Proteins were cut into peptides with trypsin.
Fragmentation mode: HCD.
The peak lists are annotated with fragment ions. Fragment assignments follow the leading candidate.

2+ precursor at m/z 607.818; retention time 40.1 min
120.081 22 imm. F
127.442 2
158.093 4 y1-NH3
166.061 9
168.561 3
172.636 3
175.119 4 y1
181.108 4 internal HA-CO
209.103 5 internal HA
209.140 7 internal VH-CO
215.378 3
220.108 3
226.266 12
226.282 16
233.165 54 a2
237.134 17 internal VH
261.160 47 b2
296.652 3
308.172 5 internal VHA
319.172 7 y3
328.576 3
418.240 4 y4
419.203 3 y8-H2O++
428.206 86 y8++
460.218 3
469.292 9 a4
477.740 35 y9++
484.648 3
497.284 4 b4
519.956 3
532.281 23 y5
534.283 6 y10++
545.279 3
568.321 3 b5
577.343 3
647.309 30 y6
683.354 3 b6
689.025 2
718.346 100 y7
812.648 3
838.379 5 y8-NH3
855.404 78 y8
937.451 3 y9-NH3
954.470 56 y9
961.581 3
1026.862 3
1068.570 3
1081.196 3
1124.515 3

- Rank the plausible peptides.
  FIVHADNVGSR, probability 0.99

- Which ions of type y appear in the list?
  y1, y3, y4, y5, y6, y7, y8, y9 and y10.

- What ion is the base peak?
  The m/z 718.346 peak is y7, meaning the last 7 residues (ADNVGSR), charge 1+.